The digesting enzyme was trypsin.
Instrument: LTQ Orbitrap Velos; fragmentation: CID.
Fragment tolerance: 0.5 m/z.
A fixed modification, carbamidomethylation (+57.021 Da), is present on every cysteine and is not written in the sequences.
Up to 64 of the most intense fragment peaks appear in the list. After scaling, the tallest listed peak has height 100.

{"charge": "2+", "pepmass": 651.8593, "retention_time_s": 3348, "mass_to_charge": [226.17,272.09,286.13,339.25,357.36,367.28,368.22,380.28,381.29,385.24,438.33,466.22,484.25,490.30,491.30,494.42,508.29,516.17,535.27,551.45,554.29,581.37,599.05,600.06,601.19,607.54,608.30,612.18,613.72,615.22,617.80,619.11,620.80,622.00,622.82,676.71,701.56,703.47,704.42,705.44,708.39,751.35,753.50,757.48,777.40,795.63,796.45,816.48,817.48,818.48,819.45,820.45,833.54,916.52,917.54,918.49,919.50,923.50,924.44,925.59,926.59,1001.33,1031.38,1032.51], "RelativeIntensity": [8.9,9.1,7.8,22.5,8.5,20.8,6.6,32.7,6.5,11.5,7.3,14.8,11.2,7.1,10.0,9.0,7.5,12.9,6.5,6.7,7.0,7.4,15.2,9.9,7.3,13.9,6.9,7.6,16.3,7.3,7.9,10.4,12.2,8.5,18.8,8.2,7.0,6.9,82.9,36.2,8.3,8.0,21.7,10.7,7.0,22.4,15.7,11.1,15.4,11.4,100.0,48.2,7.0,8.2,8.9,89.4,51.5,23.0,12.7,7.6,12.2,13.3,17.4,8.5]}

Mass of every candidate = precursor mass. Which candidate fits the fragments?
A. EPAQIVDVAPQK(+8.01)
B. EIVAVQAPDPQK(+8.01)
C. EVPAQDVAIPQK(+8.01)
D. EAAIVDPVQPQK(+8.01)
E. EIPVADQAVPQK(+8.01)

D, that is, EAAIVDPVQPQK(+8.01). Ion types: b and y; matched: 3 for A, 2 for B, 2 for C, 15 for D and 4 for E.

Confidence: very high
Fragment assignments:
ion	m/z
b(3)+	272.09
b(4)-H2O+	367.28
y(3)+	380.28
y(3)+ 13C	381.29
b(4)+	385.24
b(5)-H2O+	466.22
b(5)+	484.25
y(4)-H2O+	490.30
y(4)-NH3+	491.30
y(4)+	508.29
b(6)-H2O+	581.37
y(6)+	704.42
y(6)+ 13C	705.44
b(8)-H2O+	777.40
y(7)+	819.45
y(7)+ 13C	820.45
y(8)+	918.49
y(8)+ 13C	919.50
b(9)+	923.50
b(9)+ 13C	924.44